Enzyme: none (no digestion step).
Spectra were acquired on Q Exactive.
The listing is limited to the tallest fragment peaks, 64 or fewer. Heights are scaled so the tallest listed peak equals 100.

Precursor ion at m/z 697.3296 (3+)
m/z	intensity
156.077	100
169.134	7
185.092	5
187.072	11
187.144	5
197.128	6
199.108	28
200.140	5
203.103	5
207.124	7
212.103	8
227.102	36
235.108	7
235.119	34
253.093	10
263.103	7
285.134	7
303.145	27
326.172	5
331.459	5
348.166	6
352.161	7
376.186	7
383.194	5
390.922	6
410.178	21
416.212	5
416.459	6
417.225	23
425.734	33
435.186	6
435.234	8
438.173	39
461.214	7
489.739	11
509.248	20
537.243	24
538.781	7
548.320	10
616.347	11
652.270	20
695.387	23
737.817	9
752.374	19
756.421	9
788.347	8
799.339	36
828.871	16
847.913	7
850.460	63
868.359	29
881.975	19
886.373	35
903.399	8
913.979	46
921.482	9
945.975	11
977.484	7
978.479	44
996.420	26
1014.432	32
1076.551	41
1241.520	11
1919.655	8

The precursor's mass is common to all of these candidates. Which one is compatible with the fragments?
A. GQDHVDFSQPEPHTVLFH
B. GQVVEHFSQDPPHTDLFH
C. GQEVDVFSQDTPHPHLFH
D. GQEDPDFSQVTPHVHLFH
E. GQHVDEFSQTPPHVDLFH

Candidate A: GQDHVDFSQPEPHTVLFH. Matched b and y ions stand at 15 for A, 3 for B, 2 for C, 2 for D and 3 for E.

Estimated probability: 99%
Annotation:
- 156.077: y1
- 199.108: PE-28 internal
- 207.124: PH-28 internal
- 227.102: PE internal
- 235.108: FS internal
- 235.119: PH internal
- 253.093: DH internal
- 263.103: DF internal
- 285.134: y2-18
- 303.145: y2
- 352.161: DHV internal
- 410.178: a4
- 425.734: y7(2+)
- 435.234: PHTV internal
- 438.173: b4
- 461.214: PEPH internal
- 509.248: a5
- 537.243: b5
- 538.781: y9(2+)
- 548.320: PHTVL internal
- 616.347: y5
- 652.270: b6
- 695.387: PHTVLF internal
- 737.817: b13(2+)
- 788.347: b14(2+)
- 799.339: b7
- 828.871: b15-18(2+)
- 850.460: y7
- 868.359: b8-18
- 886.373: b8
- 996.420: b9-18
- 1014.432: b9
- 1076.551: y9